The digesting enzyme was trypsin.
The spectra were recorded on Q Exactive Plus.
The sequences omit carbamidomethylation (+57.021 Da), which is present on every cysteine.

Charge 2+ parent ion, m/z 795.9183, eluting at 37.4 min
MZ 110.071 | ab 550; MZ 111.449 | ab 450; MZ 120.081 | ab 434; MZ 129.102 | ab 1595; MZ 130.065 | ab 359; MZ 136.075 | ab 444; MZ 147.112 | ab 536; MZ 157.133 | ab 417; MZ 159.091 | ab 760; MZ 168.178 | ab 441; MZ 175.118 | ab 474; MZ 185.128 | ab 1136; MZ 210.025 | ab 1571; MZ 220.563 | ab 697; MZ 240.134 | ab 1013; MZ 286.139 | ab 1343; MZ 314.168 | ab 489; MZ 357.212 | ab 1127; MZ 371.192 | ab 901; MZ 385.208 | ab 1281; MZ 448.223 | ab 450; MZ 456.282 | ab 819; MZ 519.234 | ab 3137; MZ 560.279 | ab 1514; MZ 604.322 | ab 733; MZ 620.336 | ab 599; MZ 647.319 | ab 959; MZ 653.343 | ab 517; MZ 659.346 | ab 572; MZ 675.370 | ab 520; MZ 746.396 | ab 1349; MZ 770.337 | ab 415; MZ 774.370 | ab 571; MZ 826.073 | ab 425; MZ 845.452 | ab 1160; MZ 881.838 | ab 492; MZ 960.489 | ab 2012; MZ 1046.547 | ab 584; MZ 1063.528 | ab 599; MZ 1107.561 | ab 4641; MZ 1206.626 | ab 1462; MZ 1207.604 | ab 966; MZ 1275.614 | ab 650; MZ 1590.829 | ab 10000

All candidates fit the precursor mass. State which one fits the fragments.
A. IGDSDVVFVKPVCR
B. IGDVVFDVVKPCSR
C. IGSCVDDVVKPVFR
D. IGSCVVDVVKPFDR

IGDVVFDVVKPCSR, option B.

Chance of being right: 99%
Explained peaks:
120.081 → immonium F
175.118 → y1
286.139 → b3
314.168 → internal DVV
357.212 → a4
371.192 → internal GDVV
385.208 → b4
519.234 → y4
647.319 → y5
653.343 → y11++
746.396 → y6
960.489 → y8
1107.561 → y9
1206.626 → y10
1590.829 → precursor